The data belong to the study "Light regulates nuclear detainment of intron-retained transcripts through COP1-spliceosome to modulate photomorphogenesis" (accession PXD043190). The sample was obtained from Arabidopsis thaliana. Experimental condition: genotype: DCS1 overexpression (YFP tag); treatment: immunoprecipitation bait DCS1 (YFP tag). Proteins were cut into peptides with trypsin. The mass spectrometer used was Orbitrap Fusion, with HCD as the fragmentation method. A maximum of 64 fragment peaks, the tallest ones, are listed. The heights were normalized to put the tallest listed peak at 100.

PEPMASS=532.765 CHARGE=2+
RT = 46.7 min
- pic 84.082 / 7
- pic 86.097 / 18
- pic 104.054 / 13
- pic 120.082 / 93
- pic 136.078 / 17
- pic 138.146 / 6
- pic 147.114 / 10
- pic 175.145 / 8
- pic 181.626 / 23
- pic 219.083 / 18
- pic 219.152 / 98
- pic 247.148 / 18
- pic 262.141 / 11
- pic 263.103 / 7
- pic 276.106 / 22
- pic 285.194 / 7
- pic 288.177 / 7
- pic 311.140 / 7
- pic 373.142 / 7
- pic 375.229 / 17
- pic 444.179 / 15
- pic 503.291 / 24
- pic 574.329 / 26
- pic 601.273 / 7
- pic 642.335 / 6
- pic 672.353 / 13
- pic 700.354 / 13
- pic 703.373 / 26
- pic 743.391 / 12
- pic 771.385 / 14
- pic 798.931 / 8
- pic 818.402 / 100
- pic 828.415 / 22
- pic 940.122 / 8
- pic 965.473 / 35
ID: VFDEAGALDK
Confidence: confident, 99%
Share of listed intensity explained: 67% | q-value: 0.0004 | Protein's organism: Arabidopsis thaliana | Precursor neutral mass: 1063.515 Da
Ions assigned:
| m/z | ion |
|---|---|
| 84.082 | Imm-K-17 |
| 86.097 | Imm-L/I |
| 120.082 | Imm-F |
| 147.114 | y1 |
| 219.152 | a2 |
| 247.148 | b2 |
| 262.141 | y2 |
| 373.142 | int. DEAG |
| 375.229 | y3 |
| 503.291 | y5 |
| 574.329 | y6 |
| 601.273 | b6-18 |
| 703.373 | y7 |
| 818.402 | y8 |
| 965.473 | y9 |